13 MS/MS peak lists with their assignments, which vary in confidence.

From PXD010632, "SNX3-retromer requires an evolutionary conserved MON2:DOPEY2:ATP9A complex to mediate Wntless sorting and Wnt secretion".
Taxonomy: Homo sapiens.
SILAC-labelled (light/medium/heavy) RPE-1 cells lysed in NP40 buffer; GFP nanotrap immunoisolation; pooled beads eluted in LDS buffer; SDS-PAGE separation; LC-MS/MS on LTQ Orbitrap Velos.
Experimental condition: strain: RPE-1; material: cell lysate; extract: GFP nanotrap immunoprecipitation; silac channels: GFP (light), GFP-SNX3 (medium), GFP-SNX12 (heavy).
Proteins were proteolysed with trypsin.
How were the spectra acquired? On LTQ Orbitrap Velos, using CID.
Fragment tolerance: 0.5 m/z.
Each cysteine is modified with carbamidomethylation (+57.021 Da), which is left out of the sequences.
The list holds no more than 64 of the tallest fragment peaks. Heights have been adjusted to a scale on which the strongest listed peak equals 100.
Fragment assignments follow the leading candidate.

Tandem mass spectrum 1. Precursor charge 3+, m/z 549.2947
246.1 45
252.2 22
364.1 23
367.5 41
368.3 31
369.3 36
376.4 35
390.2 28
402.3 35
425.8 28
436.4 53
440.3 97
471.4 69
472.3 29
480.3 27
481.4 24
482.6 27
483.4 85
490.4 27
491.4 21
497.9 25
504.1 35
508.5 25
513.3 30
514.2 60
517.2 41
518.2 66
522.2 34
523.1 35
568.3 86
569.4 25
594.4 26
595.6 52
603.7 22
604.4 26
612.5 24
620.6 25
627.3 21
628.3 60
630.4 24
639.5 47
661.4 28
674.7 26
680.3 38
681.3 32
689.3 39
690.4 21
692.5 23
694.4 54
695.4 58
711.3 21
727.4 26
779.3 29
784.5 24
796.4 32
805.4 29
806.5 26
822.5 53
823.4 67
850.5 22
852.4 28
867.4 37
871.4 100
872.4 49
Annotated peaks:
y3	369.3
b8 2+	390.2
y4	440.3
b10 2+	483.4
y5	568.3
y5 isotope	569.4
b12 2+	603.7
y12 2+	627.3
b13-H2O 2+	630.4
b13 2+	639.5
b14 2+	674.7
b7	680.3
y13 2+	695.4
b8	779.3
y7	796.4
b9 or y8-NH3	850.5
y8	867.4
Best candidate: AGQHSQAVADLQAALR[Label:13C(6)15N(4)], probability 99%
Precursor mass error: +3.1 ppm
Explained intensity: 29%
Protein: Superkiller complex protein 3 (SKIC3, Q6PGP7)
Residues: 577-592
Observed mass: 1644.862 Da
Residues the ladder does not order: A1-Q3, S5-A7, L15-R16

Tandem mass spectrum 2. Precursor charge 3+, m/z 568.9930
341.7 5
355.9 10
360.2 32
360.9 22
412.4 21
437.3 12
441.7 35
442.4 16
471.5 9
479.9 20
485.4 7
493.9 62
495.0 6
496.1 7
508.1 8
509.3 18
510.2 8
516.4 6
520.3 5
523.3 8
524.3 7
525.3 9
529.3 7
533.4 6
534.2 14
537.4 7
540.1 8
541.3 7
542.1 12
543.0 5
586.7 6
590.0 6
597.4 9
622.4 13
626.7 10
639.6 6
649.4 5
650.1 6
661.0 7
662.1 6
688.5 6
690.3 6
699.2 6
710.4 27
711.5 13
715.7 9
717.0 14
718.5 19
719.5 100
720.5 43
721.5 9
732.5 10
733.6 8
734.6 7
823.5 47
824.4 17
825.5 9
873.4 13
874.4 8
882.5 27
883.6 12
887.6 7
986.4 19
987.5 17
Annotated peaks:
b6 2+	355.9
y7 2+	360.2
b7 2+	412.4
y8 2+	441.7
b8 2+	493.9
y5	509.3
y5 isotope	510.2
b9 2+	542.1
b5	597.4
y6	622.4
b11 2+	649.4
b6	710.4
b6 isotope	711.5
y7	719.5
y7 isotope	720.5
b7	823.5
b7 isotope	824.4
y8	882.5
y8 isotope	883.6
b8	986.4
Best candidate: YHPQALIYPLTVASK[Label:2H(4)], probability 99%
Precursor mass error: +1.4 ppm
Explained intensity: 57%
Protein: Serine/threonine-protein kinase mTOR (MTOR, P42345)
Residues: 1967-1981
Observed mass: 1703.957 Da
Residues the ladder does not order: Y1-A5, V12-K15

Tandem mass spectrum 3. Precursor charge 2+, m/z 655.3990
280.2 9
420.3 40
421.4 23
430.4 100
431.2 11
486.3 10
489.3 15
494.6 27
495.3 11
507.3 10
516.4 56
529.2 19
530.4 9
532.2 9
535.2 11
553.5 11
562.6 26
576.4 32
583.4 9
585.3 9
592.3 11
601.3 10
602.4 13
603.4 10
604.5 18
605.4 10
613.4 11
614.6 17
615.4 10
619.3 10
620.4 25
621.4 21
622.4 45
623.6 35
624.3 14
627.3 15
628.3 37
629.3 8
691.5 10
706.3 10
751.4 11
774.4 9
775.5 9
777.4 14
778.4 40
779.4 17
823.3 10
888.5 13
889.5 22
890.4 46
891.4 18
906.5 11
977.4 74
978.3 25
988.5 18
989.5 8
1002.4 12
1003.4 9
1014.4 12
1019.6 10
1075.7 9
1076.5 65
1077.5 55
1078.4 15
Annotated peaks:
y4	420.3
b5	532.2
y5	535.2
b6-H2O	601.3
b6-NH3	602.4
b6	619.3
y7	691.5
y8	778.4
y8 isotope	779.4
y9-H2O	888.5
y9-NH3	889.5
b9	890.4
b9 isotope	891.4
y9	906.5
y10	1019.6
y11	1076.5
y11 isotope	1077.5
Best candidate: TK[Label:2H(4)]GLQSGVDIGVK[Label:2H(4)], probability 99%
Precursor mass error: -1.4 ppm
Explained intensity: 30%
Protein: Calponin-2 (CNN2, Q99439)
Residues: 133-145
Observed mass: 1308.783 Da
Residues the ladder does not order: T1-K2, G7-V8, I10-K13

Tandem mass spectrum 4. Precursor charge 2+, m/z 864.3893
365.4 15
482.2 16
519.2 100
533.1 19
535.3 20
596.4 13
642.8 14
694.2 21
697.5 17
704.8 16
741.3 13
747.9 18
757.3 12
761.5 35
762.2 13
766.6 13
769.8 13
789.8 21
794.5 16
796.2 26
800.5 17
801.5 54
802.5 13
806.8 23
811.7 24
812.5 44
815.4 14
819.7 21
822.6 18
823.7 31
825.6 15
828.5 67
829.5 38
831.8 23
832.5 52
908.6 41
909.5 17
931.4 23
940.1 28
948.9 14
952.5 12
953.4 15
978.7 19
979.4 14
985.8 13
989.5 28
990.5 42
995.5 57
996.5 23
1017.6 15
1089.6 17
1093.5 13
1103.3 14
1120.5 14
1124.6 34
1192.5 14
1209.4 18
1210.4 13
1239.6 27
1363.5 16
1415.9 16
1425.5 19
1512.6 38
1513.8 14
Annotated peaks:
y3	365.4
y5	519.2
y7	761.5
y8	908.6
y8 isotope	909.5
y9	995.5
y9 isotope	996.5
y10	1124.6
b11-NH3	1192.5
b11	1209.4
b11 isotope	1210.4
y11	1239.6
b13	1363.5
y14	1512.6
y14 isotope	1513.8
Best candidate: SQSGEDESM[Oxidation]NQPGPIK[Label:13C(6)15N(2)], probability 99%
Precursor mass error: +4.7 ppm
Explained intensity: 31%
Protein: Peroxisomal ATPase PEX1 (PEX1, O43933)
Residues: 1209-1224
Observed mass: 1726.764 Da
Residues the ladder does not order: S1-Q2, S3-E5, N10-Q11, P12-G13, P14-K16

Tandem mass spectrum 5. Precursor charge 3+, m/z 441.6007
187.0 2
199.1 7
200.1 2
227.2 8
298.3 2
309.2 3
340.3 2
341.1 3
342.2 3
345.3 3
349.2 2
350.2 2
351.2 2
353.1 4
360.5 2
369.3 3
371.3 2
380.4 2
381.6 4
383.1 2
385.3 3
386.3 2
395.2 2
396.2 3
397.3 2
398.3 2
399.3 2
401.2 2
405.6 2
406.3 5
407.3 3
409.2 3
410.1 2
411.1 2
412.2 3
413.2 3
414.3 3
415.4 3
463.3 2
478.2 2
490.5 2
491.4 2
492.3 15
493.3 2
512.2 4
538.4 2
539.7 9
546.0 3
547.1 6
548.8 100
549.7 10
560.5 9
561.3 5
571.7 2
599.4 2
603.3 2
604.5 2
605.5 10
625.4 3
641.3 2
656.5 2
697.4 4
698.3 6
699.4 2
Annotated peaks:
b2	227.2
y7 2+	406.3
y9 2+	492.3
y10-H2O 2+	539.7
y10 2+	548.8
y11 2+	605.5
b6	625.4
y6	698.3
y6 isotope	699.4
Best candidate: LLLTAIGYGHVR[Label:13C(6)15N(4)], probability 99%
Precursor mass error: +4.3 ppm
Explained intensity: 51%
Observed mass: 1321.780 Da
Residues the ladder does not order: T4-A5, G7-R12

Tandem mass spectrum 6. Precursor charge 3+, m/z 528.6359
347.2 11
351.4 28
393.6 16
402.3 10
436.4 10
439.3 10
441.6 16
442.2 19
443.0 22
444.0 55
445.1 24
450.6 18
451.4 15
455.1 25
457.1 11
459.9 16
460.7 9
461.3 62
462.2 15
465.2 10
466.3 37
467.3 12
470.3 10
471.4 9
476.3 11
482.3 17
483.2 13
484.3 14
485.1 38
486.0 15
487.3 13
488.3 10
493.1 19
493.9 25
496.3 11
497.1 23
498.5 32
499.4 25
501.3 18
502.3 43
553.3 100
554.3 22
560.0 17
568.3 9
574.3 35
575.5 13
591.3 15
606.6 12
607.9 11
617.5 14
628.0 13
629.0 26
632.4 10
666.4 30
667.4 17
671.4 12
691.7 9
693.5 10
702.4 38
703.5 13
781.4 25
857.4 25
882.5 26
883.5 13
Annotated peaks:
b3	347.2
b7 2+	402.3
b8 2+	459.9
b4	461.3
b4 isotope	462.2
y4	466.3
y4 isotope	467.3
y5	553.3
y5 isotope	554.3
b10 2+	560.0
b5	574.3
b5 isotope	575.5
b11 2+	617.5
y6	666.4
y6 isotope	667.4
b6 or b13 2+	702.4
y7	781.4
y8	882.5
y8 isotope	883.5
Best candidate: R[Label:13C(6)]IANLQTDLSDGLR[Label:13C(6)], probability 99%
Precursor mass error: +1.8 ppm
Explained intensity: 39%
Protein: Filamin-A (FLNA, P21333)
Residues: 63-76
Observed mass: 1582.886 Da
Residues the ladder does not order: R1-A3, G12-R14

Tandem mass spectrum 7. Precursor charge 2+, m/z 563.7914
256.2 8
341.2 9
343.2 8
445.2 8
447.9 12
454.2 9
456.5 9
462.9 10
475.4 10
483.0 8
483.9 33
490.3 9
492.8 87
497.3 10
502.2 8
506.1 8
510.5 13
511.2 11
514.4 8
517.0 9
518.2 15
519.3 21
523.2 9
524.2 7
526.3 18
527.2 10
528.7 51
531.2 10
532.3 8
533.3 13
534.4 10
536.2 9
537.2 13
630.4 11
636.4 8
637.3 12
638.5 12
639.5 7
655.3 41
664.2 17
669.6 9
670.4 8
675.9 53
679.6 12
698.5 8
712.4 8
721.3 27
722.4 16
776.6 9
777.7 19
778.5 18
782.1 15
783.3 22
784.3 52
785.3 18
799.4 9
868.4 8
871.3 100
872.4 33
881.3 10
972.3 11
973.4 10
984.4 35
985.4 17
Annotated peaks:
b3	256.2
b4	343.2
b5-H2O	454.2
y8-H2O 2+	483.9
y8 2+	492.8
y4	526.3
y9 2+	528.7
y5	655.3
b7-H2O	712.4
y6	784.3
y6 isotope	785.3
y7	871.3
y7 isotope	872.4
y8	984.4
y8 isotope	985.4
Best candidate: AALSEEELEK[Label:13C(6)15N(2)], probability 99%
Precursor mass error: +3.3 ppm
Explained intensity: 47%
Protein: Eukaryotic translation initiation factor 4 gamma 1 (EIF4G1, Q04637)
Residues: 1235-1244
Observed mass: 1125.568 Da
Residues the ladder does not order: E7-K10

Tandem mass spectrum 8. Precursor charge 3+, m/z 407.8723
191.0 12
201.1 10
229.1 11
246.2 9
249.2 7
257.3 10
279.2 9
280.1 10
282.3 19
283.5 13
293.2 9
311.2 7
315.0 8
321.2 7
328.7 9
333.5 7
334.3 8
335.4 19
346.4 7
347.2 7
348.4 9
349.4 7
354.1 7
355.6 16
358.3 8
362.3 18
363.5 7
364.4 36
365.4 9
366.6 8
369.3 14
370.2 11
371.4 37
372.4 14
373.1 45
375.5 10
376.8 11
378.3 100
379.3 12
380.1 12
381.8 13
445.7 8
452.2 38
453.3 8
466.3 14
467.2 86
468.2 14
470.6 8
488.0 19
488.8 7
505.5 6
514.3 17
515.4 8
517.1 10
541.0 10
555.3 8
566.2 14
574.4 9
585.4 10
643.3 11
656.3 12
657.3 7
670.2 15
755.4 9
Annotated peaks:
y2	282.3
b6 2+	328.7
b7 2+	378.3
y4	467.2
y4 isotope	468.2
y9 2+	514.3
y5	566.2
b6	656.3
b6 isotope	657.3
b7	755.4
Best candidate: GHQAFDVGQPR[Label:13C(6)15N(4)], probability 95%
Precursor mass error: +2.0 ppm
Explained intensity: 30%
Protein: Cation-independent mannose-6-phosphate receptor (IGF2R, P11717)
Residues: 239-249
Observed mass: 1220.595 Da
Residues the ladder does not order: G1-H2, Q3-D6, G8-Q9, P10-R11

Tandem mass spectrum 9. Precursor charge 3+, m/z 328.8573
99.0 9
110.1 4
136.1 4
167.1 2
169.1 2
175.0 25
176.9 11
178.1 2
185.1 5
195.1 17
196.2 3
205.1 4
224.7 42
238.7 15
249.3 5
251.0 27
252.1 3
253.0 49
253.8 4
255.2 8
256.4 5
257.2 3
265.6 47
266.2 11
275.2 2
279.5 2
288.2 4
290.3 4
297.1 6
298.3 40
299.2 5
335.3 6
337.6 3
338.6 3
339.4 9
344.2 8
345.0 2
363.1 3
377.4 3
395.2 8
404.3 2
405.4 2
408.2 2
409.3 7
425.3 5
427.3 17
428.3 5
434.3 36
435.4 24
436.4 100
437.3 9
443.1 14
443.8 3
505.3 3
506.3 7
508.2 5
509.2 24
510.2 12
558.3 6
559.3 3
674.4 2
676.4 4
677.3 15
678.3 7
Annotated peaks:
imm. H	110.1
b5 2+	238.7
y4 2+	255.2
y2	298.3
y6 2+	339.4
b7 2+	344.2
y8 2+	436.4
y4	509.2
y6	677.3
y6 isotope	678.3
Best candidate: IGHPAPNFK[Label:2H(4)], probability 95%
Precursor mass error: +1.0 ppm
Explained intensity: 31%
Protein: Peroxiredoxin-1 (PRDX1, Q06830)
Residues: 8-16
Observed mass: 983.550 Da
Residues the ladder does not order: G2-H3, P4-A5, P6-N7, F8-K9

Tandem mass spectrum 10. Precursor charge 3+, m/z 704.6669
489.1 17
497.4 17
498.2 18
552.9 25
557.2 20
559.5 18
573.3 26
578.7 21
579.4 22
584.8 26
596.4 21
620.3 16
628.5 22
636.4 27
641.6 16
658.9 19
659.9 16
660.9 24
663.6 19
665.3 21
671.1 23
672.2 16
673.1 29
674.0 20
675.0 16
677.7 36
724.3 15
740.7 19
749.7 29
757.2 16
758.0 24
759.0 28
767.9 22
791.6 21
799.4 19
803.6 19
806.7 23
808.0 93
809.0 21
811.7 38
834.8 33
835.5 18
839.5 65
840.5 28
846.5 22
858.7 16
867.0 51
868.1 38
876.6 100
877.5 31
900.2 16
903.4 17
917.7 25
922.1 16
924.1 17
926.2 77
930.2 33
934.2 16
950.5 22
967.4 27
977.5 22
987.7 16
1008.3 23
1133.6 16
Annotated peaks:
y4	497.4
b4	498.2
y9 2+	552.9
b9 2+	573.3
y5	596.4
y6	724.3
y12 2+	757.2
b12 2+	759.0
y13 2+	808.0
y7	839.5
y7 isotope	840.5
y14 2+	876.6
y15 2+	926.2
b15 2+	930.2
y8	967.4
b8	1008.3
Best candidate: TCVHTFFDHQDQVWGVK[Label:13C(6)15N(2)], probability 99%
Precursor mass error: +0.7 ppm
Explained intensity: 36%
Protein: Superkiller complex protein 8 (SKIC8, Q9GZS3)
Residues: 265-281
Observed mass: 2110.979 Da
Residues the ladder does not order: T1-C2, F6-D8, W14-G15, V16-K17

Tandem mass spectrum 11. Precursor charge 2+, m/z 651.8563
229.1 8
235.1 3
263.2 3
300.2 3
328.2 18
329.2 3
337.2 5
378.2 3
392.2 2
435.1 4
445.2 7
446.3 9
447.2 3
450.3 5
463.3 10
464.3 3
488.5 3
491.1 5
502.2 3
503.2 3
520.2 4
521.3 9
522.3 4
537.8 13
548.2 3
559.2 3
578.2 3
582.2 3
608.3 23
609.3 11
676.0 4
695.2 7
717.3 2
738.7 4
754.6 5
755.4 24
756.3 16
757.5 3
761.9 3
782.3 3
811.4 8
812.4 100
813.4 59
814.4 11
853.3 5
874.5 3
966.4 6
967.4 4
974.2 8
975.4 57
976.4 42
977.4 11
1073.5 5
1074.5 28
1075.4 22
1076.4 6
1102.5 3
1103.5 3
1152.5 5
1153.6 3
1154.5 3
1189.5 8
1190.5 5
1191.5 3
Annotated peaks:
b2	229.1
a3	300.2
b3	328.2
y2	337.2
y6 2+	378.2
y3	450.3
a4	463.3
b4	491.1
y4	521.3
y4 isotope	522.3
y9 2+	537.8
b5	548.2
y5	608.3
y5 isotope	609.3
b6	695.2
y6	755.4
b7	782.3
y7	812.4
y7 isotope	813.4
b8	853.3
b9	966.4
b9 isotope	967.4
y8	975.4
y8 isotope	976.4
y9	1074.5
y9 isotope	1075.4
b10	1152.5
b10 isotope	1153.6
y10	1189.5
y10 isotope	1190.5
Best candidate: IDVYGFSALWK[Label:2H(4)], probability 99%
Precursor mass error: +1.7 ppm
Explained intensity: 75%
Protein: Peflin (PEF1, Q9UBV8)
Residues: 171-181
Observed mass: 1301.698 Da
Residues the ladder does not order: none

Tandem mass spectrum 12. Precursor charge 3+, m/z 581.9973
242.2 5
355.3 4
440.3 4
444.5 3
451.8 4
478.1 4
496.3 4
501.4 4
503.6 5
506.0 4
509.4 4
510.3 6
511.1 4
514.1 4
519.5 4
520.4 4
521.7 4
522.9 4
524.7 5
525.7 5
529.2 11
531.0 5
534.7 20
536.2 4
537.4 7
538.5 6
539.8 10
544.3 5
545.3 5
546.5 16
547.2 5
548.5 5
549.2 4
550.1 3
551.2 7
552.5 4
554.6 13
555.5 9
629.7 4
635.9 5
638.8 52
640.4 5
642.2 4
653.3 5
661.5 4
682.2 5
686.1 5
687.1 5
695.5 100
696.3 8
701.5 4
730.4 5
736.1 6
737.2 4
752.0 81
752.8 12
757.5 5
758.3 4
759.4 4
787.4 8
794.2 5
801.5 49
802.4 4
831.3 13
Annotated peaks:
b3	242.2
b4	355.3
y13 3+	534.7
y10 2+ or b11 2+	638.8
y11 2+	695.5
y12 2+	752.0
y13 2+	801.5
Best candidate: AAVLLEQER[Label:13C(6)15N(4)]QQEIAK[Label:13C(6)15N(2)], probability 80%
Observed mass: 1742.970 Da

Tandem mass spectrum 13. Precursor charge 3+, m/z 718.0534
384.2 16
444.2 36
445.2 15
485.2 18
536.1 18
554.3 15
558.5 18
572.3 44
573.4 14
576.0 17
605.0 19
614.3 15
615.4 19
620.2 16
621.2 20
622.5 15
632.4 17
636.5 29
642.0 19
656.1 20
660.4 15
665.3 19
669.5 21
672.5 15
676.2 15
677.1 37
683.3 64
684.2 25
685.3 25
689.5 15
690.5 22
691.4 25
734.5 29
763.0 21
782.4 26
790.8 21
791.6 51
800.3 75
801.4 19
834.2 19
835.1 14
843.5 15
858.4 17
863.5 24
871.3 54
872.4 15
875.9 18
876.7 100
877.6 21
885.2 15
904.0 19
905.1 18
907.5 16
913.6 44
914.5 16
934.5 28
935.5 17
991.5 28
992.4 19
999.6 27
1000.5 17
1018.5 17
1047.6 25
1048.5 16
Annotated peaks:
y4	384.2
y5	485.2
y6	572.3
y6 isotope	573.4
b12 2+	677.1
y7-H2O	683.3
b14 2+	790.8
y8	800.3
y8 isotope	801.4
b7	863.5
y9	871.3
y9 isotope	872.4
b17 2+	913.6
b8	934.5
b8 isotope	935.5
b19 2+ or y19-H2O 2+	999.6
y10	1018.5
b9	1047.6
b9 isotope	1048.5
Best candidate: K[Label:13C(6)15N(2)]ELLELEALSM[Oxidation]AVESTGTAK[Label:13C(6)15N(2)], probability 99%
Precursor mass error: +3.2 ppm
Explained intensity: 37%
Protein: Major vault protein (MVP, Q14764)
Residues: 704-723
Observed mass: 2151.138 Da
Residues the ladder does not order: K1-E7, V13-E14, T18-K20